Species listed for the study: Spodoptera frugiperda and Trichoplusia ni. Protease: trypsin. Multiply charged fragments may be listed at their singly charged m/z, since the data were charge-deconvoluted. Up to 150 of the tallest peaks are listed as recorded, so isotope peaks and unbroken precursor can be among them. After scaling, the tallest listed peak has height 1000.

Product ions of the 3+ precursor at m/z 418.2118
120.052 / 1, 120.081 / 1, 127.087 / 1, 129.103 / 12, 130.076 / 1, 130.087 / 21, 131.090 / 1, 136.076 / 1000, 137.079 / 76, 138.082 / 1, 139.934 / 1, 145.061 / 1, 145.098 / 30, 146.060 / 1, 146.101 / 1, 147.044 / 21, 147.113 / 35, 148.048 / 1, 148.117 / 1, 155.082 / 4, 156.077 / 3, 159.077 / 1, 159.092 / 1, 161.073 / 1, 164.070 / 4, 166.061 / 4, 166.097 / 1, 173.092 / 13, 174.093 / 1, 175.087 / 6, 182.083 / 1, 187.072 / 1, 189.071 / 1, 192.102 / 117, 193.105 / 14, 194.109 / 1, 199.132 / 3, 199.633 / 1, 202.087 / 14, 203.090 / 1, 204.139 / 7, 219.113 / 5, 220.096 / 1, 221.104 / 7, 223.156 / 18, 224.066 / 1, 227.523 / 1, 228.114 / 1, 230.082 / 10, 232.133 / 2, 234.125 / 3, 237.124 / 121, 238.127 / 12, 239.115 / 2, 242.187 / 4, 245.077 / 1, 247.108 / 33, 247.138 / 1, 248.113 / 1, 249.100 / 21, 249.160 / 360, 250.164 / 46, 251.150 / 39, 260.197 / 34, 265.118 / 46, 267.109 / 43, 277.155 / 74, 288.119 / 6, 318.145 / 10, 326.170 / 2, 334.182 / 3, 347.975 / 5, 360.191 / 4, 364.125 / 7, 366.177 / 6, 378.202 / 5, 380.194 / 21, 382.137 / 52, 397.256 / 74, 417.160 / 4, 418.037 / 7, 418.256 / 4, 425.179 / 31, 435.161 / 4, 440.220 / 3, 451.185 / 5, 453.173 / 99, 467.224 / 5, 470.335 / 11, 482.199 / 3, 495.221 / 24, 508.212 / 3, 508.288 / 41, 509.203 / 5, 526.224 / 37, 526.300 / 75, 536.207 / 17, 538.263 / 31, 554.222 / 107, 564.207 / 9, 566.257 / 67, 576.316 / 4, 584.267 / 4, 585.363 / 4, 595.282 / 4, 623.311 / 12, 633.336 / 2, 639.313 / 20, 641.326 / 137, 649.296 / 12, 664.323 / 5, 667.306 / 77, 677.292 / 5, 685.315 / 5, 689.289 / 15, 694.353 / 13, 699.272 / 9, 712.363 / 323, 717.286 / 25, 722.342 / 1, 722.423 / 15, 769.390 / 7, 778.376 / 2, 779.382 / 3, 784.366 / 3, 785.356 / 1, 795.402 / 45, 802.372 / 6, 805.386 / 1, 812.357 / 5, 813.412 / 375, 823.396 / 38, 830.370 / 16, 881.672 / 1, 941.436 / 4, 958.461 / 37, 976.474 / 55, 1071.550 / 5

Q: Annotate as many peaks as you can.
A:
147.11 y1 +K
260.20 y2 +I
397.26 y3 +H
199.13 y3(2+)
526.30 y4 +E
641.33 y5 +D
712.36 y6 +A
813.41 y7 +T
976.47 y8 +Y
277.16 b2 +YL
440.22 b3 +Y
129.10 y1-18
130.09 y1-17
242.19 y2-18
508.29 y4-18
623.31 y5-18
694.35 y6-18
795.40 y7-18
958.46 y8-18
1071.55 y9-18
249.16 a2
145.10 TA-28 internal
155.08 TA-18 internal
159.08 AD-28 internal
173.09 TA internal
187.07 AD internal
223.16 HI-28 internal
237.12 YT-28 internal
239.12 EH-28 internal
245.08 DE internal
247.11 YT-18 internal
249.10 EH-18 internal
251.15 HI internal
265.12 YT internal
267.11 EH internal
288.12 TAD internal
360.19 LYT-18 internal
364.13 DEH-18 internal
378.20 LYT internal
380.19 EHI internal
382.14 DEH internal
417.16 TADE internal
451.19 YTAD internal
453.17 ADEH internal
495.22 DEHI internal
136.08 Y immonium
131.09 y1-17+i
137.08 Y immonium+i
138.08 Y immonium+2i
146.10 TA-28 internal+i
148.12 y1+i
199.63 y3(2+)+i
238.13 YT-28 internal+i
248.11 YT-18 internal+i
250.16 a2+i

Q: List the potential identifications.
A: {"YLYTADEHIK": 0.99}